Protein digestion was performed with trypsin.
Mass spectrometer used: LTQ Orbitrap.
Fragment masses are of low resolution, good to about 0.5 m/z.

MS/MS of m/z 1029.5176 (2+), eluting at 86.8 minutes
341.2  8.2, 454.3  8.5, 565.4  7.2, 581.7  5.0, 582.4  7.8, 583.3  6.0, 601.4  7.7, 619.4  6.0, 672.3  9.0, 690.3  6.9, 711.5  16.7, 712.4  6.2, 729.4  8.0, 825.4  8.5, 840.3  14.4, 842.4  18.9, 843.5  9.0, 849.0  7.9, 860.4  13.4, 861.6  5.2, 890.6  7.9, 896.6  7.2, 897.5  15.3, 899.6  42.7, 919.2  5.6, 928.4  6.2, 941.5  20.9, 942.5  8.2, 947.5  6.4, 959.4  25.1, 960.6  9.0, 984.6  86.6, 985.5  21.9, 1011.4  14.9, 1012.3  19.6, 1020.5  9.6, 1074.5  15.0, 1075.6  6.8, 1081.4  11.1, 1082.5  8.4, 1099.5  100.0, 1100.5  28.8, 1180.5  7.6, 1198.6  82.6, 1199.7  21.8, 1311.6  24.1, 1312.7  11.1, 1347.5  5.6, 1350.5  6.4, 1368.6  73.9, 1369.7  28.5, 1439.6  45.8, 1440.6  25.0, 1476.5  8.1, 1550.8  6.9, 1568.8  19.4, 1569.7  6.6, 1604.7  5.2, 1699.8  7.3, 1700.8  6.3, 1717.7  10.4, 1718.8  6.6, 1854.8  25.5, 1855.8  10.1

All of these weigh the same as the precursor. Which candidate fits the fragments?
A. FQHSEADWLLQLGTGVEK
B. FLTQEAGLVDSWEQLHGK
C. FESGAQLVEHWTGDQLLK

Chosen: B (FLTQEAGLVDSWEQLHGK). Matched fragment ions of the b and y series: 1 for A, 25 for B and 3 for C.

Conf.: 99%
Ion assignments:
y3	341.2
y4	454.3
y5	582.4
y6	711.5
y7	897.5
y8	984.6
y9	1099.5
y10	1198.6
y11	1311.6
y12	1368.6
y13	1439.6
y14	1568.8
y15^2	849.0
y16^2	899.6
b5	619.4
b6	690.3
b8	860.4
b9	959.4
b10	1074.5
b12	1347.5
b13	1476.5
b14	1604.7
b15	1717.7
b16	1854.8
y5-NH3	565.4
y9-H2O	1081.4
y10-H2O	1180.5
y12-H2O	1350.5
y14-H2O	1550.8
y16-H2O^2	890.6
b5-H2O	601.4
b6-H2O	672.3
b7-H2O	729.4
b8-H2O	842.4
b9-H2O	941.5
b15-H2O	1699.8
prec-H2O^2	1020.5
y6+i	712.4
b8+i	861.6
b9+i	960.6
y8+i	985.5
b10+i	1075.6
y9-H2O+i	1082.5
y9+i	1100.5
y10+i	1199.7
y11+i	1312.7
y12+i	1369.7
y13+i	1440.6
y14+i	1569.7
b15+i	1718.8
b16+i	1855.8